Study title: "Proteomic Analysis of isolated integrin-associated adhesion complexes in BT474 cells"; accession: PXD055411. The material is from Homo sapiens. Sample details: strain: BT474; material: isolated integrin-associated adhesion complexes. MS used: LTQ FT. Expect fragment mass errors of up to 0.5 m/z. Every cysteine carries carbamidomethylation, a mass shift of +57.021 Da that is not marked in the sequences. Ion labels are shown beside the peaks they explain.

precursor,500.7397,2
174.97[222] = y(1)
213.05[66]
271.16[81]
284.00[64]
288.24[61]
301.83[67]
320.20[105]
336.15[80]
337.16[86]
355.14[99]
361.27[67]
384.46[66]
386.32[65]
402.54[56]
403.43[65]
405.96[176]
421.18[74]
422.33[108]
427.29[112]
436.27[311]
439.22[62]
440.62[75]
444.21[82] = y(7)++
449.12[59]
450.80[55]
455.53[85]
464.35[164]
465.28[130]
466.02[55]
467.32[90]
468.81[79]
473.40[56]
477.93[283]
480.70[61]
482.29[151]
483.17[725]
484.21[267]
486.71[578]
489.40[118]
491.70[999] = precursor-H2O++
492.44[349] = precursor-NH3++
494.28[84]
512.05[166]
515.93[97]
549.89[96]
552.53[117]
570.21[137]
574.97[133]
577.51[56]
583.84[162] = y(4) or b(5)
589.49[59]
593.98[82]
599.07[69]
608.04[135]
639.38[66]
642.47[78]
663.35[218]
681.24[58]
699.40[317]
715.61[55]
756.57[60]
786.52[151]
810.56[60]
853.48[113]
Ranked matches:
* ITTTS[+79.9663]EIR - 0.55
* ITT[+79.9663]TSEIR - 0.15
* ITTT[+79.9663]SEIR - 0.15
* IT[+79.9663]TTSEIR - 0.05
Measured neutral mass: 999.465 Da